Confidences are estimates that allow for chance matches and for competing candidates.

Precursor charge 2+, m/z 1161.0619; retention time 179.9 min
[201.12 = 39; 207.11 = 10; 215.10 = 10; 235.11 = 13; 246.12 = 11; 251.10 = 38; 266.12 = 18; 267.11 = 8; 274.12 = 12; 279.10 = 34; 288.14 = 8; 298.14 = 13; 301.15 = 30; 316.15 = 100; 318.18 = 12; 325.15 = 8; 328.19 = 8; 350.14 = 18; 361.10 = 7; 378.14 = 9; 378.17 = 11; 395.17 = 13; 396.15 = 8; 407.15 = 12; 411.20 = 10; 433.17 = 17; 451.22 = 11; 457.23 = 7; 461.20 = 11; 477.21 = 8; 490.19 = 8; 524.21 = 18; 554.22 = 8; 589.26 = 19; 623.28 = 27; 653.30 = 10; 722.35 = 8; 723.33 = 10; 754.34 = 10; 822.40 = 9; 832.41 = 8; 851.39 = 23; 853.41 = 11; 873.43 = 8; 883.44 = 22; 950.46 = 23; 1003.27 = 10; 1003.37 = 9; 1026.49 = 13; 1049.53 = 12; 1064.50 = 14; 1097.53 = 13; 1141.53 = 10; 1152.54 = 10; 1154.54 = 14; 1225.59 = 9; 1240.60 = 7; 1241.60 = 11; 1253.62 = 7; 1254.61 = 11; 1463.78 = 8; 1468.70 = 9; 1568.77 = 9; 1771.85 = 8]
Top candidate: TVDYAGFVDLVEEHQVNSWL
Posterior probability: 90%
Formula: C106H153N25O34
Theoretical neutral mass: 2320.1012 Da
Precursor error: +3.5 ppm
Backbone bonds with an ion: 9 of 19
From protein: DsrH protein (dsrH, Q8KE35)
Residues: 79-98
Neutral mass: 2320.109 Da
Ion assignments: 201.12 = b2, 298.14 = b3-H2O, 316.15 = b3, 318.18 = y2, 328.19 = int(VDL), 350.14 = int(DYA), 378.14 = int(EEH-H2O), 378.17 = int(VDY), 395.17 = int(EHQ), 396.15 = int(EEH), 407.15 = int(DYAG), 457.23 = int(DLVE), 461.20 = b4-H2O, 524.21 = int(EEHQ), 589.26 = b6-H2O, 754.34 = b7, 853.41 = b8, 883.44 = y7, 1141.53 = y9, 1152.54 = precursor-NH3++, 1240.60 = y10, 1241.60 = y10 M+1, 1468.70 = y12, 1771.85 = y15

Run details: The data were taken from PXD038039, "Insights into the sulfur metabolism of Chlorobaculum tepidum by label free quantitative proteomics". Organism(s): Chlorobaculum tepidum TLS. Conditions of this sample: material: whole cell lysate; time: 40 hours post incubation. Enzyme used for proteolysis: trypsin. The peptide ions were fragmented by HCD.